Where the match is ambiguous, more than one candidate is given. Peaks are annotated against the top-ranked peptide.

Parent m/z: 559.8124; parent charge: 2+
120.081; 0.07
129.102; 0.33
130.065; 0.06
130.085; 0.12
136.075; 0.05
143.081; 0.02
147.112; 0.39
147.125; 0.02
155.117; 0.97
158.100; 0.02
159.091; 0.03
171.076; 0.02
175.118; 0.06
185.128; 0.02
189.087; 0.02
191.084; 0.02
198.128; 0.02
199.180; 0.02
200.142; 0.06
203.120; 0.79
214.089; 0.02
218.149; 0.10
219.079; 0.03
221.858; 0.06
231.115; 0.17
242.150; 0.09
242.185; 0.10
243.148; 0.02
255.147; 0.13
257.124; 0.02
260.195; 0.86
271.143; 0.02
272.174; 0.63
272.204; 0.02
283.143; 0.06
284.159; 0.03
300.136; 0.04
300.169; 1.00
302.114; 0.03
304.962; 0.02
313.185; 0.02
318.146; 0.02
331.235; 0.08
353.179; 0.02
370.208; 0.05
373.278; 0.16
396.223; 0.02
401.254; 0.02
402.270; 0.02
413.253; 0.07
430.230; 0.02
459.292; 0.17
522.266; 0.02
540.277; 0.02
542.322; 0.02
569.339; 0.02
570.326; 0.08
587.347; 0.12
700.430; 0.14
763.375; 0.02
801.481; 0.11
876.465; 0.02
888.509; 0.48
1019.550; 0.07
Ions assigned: y1-H2O (129.102) | y1-NH3 (130.085) | y1 (147.112) | a2 (203.120) | y2 (218.149) | b2 (231.115) | internal GAL (242.150) | internal QGA (257.124) | b3-H2O (300.136) | internal GALA (313.185) | b3 (318.146) | y3 (331.235) | internal LQGA (370.208) | y4 (402.270) | internal STLQ (430.230) | y5 (459.292) | y6-NH3 (570.326) | y6 (587.347) | y7 (700.430) | y8 (801.481) | y9 (888.509) | y10 (1019.550)
Plausible peptides:
#1 VMSTLQGALAK - confident
Mods: none
Theoretical neutral mass: 1117.6165 Da
Bonds covered: 10 of 10
From protein: Mitotic checkpoint serine/threonine-protein kinase BUB1 beta (Bub1b, Q9Z1S0)
Organism: Mus musculus
Measured neutral mass: 1117.610 Da
Order not shown by the fragments: none

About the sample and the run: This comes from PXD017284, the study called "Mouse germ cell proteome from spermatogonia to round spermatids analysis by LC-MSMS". The sample under study is from Mus musculus. Recorded for this sample: material: male germ cells; fraction: fraction 5. Protein cleavage by trypsin. Fragmentation: HCD; instrument: Q Exactive HF.